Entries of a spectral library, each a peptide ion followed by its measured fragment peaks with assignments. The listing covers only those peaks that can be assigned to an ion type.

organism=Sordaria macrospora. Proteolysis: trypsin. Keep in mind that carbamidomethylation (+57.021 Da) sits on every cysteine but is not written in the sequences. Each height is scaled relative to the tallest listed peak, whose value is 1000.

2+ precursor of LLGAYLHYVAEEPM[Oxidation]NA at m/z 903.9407
187.071=72 [y2-NH3]
199.180=159 [a2]
204.099=97 [y2]
217.101=28 [internal PM[Oxidation]-CO]
227.176=49 [b2]
245.095=514 [internal PM[Oxidation]]
262.086=23 [internal M[Oxidation]N]
284.196=51 [b3]
292.130=22 [internal GAY]
301.130=35 [internal HY]
334.105=51 [y3-NH3]
351.133=89 [y3]
359.138=183 [internal PM[Oxidation]N]
384.187=191 [y4-CH4SO]
400.198=38 [internal HYV]
405.212=42 [internal LGAY]
414.214=28 [internal YLH]
430.175=48 [y4-H2O]
431.158=174 [y4-NH3]
448.185=1000 [y4]
518.296=66 [b5]
631.381=43 [b6]
740.447=75 [a7]
768.441=271 [b7]
931.502=514 [b8]
1030.571=543 [b9]
1101.607=353 [b10]
1202.648=24 [a11]
1230.649=459 [b11]
1359.690=870 [b12]
Probability correct: 0.99

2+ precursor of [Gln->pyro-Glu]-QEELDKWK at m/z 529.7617
84.045=352 [a1]
84.081=476 [imm. K-NH3]
86.097=875 [imm. L/I]
101.108=32 [imm. K]
102.055=634 [imm. E]
129.102=761 [y1-H2O]
130.086=417 [y1-NH3]
147.113=540 [y1]
159.092=178 [imm. W]
213.087=276 [a2]
223.072=31 [b2-H2O]
229.119=35 [internal LD]
241.082=782 [b2]
244.129=263 [internal DK]
315.181=153 [y2-H2O]
316.166=93 [y2-NH3]
333.192=866 [y2]
340.151=119 [internal ELD-H2O]
342.128=159 [a3]
345.204=82 [y5^2+]
352.115=107 [b3-H2O]
357.215=85 [internal LDK]
358.161=64 [internal ELD]
370.125=577 [b3]
400.719=294 [y6-H2O^2+]
409.723=90 [y6^2+]
430.206=131 [internal DKW]
443.275=103 [y3-H2O]
455.214=87 [a4]
461.287=613 [y3]
483.210=131 [b4]
486.255=41 [internal ELDK]
520.758=118 [precursor-H2O^2+]
543.292=151 [internal LDKW]
558.305=116 [y4-H2O]
576.314=1000 [y4]
598.237=68 [b5]
671.391=37 [y5-H2O]
689.398=563 [y5]
800.426=103 [y6-H2O]
818.442=165 [y6]
884.412=54 [a7]
894.400=73 [b7-H2O]
912.412=195 [b7]
Probability correct: 0.99

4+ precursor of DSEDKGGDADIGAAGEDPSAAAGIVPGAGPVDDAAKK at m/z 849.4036
302.098=22 [internal DAD]
327.165=27 [internal PSAA]
373.134=34 [internal AGED]
398.201=22 [internal PSAAA]
417.282=24 [y4]
447.135=17 [b4]
455.226=28 [internal PSAAAG]
532.307=34 [y5]
647.332=19 [y6]
804.295=28 [b8]
843.460=24 [y8]
875.340=52 [b9]
900.477=44 [y9]
972.341=47 [b10-H2O]
990.361=518 [b10]
1028.537=31 [y11]
1047.028=58 [y23^2+]
1085.424=28 [b11-H2O]
1103.454=46 [b11]
1107.563=33 [y12-H2O]
1125.591=1000 [y12]
1142.455=53 [b12-H2O]
1160.466=183 [b12]
1224.659=199 [y13]
1231.507=60 [b13]
1394.759=136 [y15]
1465.786=35 [y16]
1791.953=141 [y20]
1906.965=40 [y21]
Probability correct: 0.99

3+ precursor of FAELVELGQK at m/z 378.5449
84.045=260 [imm. E-H2O]
84.081=104 [imm. K-NH3]
86.097=670 [imm. L/I]
101.071=101 [imm. Q]
102.055=469 [imm. E]
120.081=348 [imm. F]
129.102=229 [y1-H2O]
130.086=94 [y1-NH3]
147.113=266 [y1]
171.113=25 [internal LG]
186.087=137 [internal GQ]
191.118=243 [a2]
201.087=91 [internal AE]
213.160=36 [internal LV]
215.139=164 [internal EL-CO]
219.113=663 [b2]
223.142=21 [y4^2+]
225.123=122 [internal EL-H2O]
229.117=34 [internal VE]
243.134=141 [internal EL]
257.161=80 [y2-H2O]
258.145=134 [y2-NH3]
275.172=60 [y2]
299.171=127 [internal LGQ]
314.171=142 [internal AEL]
320.159=63 [a3]
330.144=25 [b3-H2O]
332.193=748 [y3]
342.202=39 [internal ELV]
348.154=1000 [b3]
413.238=45 [internal AELV]
428.250=36 [y4-NH3]
433.245=132 [a4]
445.276=573 [y4]
461.238=359 [b4]
532.311=54 [a5]
556.308=374 [y5-H2O]
560.304=38 [b5]
574.319=335 [y5]
Probability correct: 0.99

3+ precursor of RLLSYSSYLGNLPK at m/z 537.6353
129.102=95 [y1-H2O]
130.086=43 [y1-NH3]
136.076=1000 [imm. Y]
147.113=76 [y1]
171.113=27 [internal LG]
172.072=34 [internal GN]
223.107=121 [internal SY-CO]
226.155=76 [y2-H2O]
244.165=452 [y2]
251.103=35 [internal SY]
285.155=91 [internal LGN]
351.700=18 [b6-H2O^2+]
357.250=54 [y3]
383.276=41 [b3]
398.240=23 [internal LGNL]
452.298=94 [b4-H2O]
470.309=236 [b4]
471.296=41 [y4]
511.287=16 [y5-NH3]
528.314=586 [y5]
605.378=110 [a5]
633.374=262 [b5]
641.397=454 [y6]
692.407=36 [a6]
702.394=188 [b6-H2O]
720.402=106 [b6]
779.440=108 [a7]
789.424=382 [b7-H2O]
804.463=116 [y7]
807.437=357 [b7]
891.496=96 [y8]
942.504=183 [a8]
952.490=18 [b8-H2O]
970.496=304 [b8]
978.520=22 [y9]
Probability correct: 0.99